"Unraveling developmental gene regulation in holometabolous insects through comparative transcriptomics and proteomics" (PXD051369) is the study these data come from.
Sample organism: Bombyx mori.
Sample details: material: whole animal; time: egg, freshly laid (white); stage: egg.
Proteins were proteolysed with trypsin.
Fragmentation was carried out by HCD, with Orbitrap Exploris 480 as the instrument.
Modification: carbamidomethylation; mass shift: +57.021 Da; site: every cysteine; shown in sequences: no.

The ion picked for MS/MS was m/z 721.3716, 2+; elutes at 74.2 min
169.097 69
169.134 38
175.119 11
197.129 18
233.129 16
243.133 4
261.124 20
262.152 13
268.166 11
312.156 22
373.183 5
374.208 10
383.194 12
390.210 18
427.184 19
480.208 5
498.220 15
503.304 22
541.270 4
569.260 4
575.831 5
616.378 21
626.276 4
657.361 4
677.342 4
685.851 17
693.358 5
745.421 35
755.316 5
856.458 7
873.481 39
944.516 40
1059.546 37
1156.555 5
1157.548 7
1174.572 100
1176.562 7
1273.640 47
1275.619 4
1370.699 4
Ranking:
* APVDDAQEILQSR [99%]
Modified residues: none
Calculated mass: 1440.7209 Da
Precursor mass error: +5.4 ppm
Share of listed intensity explained: 86%
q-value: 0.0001
Interpreted peaks: 175.119 = y1 +R | 262.152 = y2 +S | 390.210 = y3 +Q | 616.378 = y5 +IL | 745.421 = y6 +E | 873.481 = y7 +Q | 944.516 = y8 +A | 1059.546 = y9 +D | 1174.572 = y10 +D | 1273.640 = y11 +V | 1370.699 = y12 +P | 685.851 = y12++ | 169.097 = b2 +AP | 268.166 = b3 +V | 383.194 = b4 +D | 498.220 = b5 +D | 569.260 = b6 +A | 373.183 = y3-NH3 | 856.458 = y7-NH3 | 1156.555 = y10-H2O | 1157.548 = y10-NH3 | 677.342 = y12-NH3++ | 480.208 = b5-H2O | 169.134 = PV-CO internal | 197.129 = PV internal | 243.133 = EI internal | 312.156 = PVD internal | 427.184 = PVDD internal | 626.276 = PVDDAQ internal